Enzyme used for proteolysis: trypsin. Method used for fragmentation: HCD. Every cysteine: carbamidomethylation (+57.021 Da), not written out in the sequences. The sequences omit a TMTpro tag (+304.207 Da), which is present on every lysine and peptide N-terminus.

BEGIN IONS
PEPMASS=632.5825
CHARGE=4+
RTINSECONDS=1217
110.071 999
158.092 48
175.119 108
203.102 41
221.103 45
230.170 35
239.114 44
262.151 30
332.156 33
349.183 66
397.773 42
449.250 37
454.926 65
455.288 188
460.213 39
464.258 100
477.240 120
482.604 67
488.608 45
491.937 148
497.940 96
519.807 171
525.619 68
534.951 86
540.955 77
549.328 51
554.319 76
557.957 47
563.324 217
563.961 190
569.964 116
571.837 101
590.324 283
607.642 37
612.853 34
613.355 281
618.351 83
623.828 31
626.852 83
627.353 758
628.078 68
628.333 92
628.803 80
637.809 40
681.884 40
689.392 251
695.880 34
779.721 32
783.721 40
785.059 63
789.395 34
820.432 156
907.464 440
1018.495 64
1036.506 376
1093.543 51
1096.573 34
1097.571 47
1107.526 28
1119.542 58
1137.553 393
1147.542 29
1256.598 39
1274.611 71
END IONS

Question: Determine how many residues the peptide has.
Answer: It has 17 residues.

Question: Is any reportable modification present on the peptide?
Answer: The answer is no.

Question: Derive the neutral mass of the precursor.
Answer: 2526.301 Da; that is (m/z − 1.00728) times 4.

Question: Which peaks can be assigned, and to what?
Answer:
110.071	imm H
158.092	y1-NH3+
175.119	y1+
221.103	int(HT-H2O)
239.114	int(HT)
262.151	y2+
332.156	y3-NH3+
349.183	y3+
397.773	b2++
455.288	b3++
460.213	y4-NH3+
464.258	b7+++
477.240	y4+
497.940	b8+++
519.807	b4++
540.955	b9+++
554.319	b5-H2O++
563.324	b5++
569.964	b10+++
590.324	y5+
618.351	b6-H2O++
627.353	b6++
628.078	parent-H2O++++
628.333	parent-H2O++++ M+1
628.803	y11-H2O++
637.809	y11++
689.392	y6+
695.880	b7++
820.432	y7+
907.464	y8+
1018.495	y9-H2O+
1036.506	y9+
1119.542	y10-H2O+
1137.553	y10+
1256.598	y11-H2O+
1274.611	y11+

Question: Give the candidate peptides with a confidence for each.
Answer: GKDESQHTESMVLQSSR (confident)

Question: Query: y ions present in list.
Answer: y1, y2, y3, y4, y5, y6, y7, y8, y9, y10 and y11.